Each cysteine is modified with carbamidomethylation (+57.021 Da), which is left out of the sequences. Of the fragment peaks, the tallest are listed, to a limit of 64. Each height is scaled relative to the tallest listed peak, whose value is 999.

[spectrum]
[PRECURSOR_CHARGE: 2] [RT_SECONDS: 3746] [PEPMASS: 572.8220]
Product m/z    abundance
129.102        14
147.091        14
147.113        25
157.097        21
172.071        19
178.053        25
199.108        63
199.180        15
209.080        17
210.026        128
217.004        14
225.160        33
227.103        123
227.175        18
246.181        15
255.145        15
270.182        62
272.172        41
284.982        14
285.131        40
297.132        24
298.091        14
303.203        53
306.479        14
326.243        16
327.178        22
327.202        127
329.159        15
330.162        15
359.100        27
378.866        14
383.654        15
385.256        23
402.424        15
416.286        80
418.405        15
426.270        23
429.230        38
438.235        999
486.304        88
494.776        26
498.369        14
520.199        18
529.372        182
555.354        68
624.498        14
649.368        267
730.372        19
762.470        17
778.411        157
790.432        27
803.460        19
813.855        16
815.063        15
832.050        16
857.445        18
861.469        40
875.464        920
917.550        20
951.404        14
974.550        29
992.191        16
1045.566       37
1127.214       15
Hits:
  VGIPEYTLPR - very high
Modifications: none | Chemical formula: C53H85N13O15 | Mass error: +0.6 ppm | Intensity explained: 67% | Protein match: Hydrogenase subunit (cbdbA849, A0A916KMI7) | Location: 257-266 | Species: Dehalococcoides mccartyi | Observed mass: 1143.629 Da
What each peak is:
129.102,a2
157.097,b2
199.108,PE-CO internal
227.103,PE internal
255.145,y2-NH3
270.182,b3
272.172,y2
385.256,y3
429.230,y7-H2O++
438.235,y7++
486.304,y4
494.776,y8++
649.368,y5
778.411,y6
857.445,y7-H2O
875.464,y7
1045.566,y9

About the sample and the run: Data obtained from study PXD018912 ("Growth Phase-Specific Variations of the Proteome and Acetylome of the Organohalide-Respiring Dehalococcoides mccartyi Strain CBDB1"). The sample material stems from Dehalococcoides mccartyi CBDB1. Sample conditions: strain: CBDB1; material: cells; medium: carbonate-buffered synthetic medium with acetate, hydrogen and 1,2,3-trichlorobenzene. enzyme=trypsin.